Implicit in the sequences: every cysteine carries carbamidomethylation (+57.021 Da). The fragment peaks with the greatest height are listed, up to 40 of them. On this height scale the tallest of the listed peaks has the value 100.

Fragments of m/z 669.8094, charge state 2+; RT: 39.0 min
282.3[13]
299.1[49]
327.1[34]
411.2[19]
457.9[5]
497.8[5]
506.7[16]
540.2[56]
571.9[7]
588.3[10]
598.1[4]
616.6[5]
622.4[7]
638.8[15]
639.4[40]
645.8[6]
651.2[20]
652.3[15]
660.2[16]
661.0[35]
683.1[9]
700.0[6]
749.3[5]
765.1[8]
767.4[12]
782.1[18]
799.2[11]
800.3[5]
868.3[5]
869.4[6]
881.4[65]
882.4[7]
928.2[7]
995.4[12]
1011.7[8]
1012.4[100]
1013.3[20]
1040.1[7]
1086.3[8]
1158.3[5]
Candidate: YYMNQVEETR(+6.02) 0.99
Chemical formula: C51[13C]6H85N15O20S | Mass error: +1.9 ppm | Explained intensity: 75% | Backbone bonds with an ion: 8 of 9 | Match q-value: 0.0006 | Source protein: Thimet oligopeptidase (Thop1, Q8C1A5) | Organism: Mus musculus | Measured neutral mass: 1337.604 Da
Explained peaks:
282.3[13] "y2+"
299.1[49] "a2+"
327.1[34] "b2+"
411.2[19] "y3+"
457.9[5] "unknown"
497.8[5] "y8-H2O++"
506.7[16] "y8++"
540.2[56] "y4+"
571.9[7] "unknown"
588.3[10] "y9++"
598.1[4] "unknown"
616.6[5] "unknown"
622.4[7] "y5-NH3+"
638.8[15] "unknown"
639.4[40] "y5+"
645.8[6] "unknown"
651.2[20] "unknown"
652.3[15] "unknown"
660.2[16] "unknown"
661.0[35] "p-H2O++"
683.1[9] "unknown"
700.0[6] "unknown"
749.3[5] "y6-H2O+"
765.1[8] "unknown"
767.4[12] "y6+"
782.1[18] "unknown"
799.2[11] "b6+"
800.3[5] "b6+ isotope"
868.3[5] "unknown"
869.4[6] "unknown"
881.4[65] "y7+"
882.4[7] "y7+ isotope"
928.2[7] "b7+"
995.4[12] "y8-NH3+"
1011.7[8] "unknown"
1012.4[100] "y8+"
1013.3[20] "y8+ isotope"
1040.1[7] "unknown"
1086.3[8] "unknown"
1158.3[5] "unknown"

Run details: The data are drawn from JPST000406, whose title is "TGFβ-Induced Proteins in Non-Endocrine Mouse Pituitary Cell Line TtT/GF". Organism of origin: Mus musculus. Sample details: strain: TtT/GF; material: cultured cells; silac mix: vehicle (light) and SB431542 TGFβ receptor I inhibitor (heavy); fraction: fraction 4. Proteins were subjected to digestion with trypsin. Data were collected on LTQ Orbitrap. Fragment tolerance: 0.5 m/z.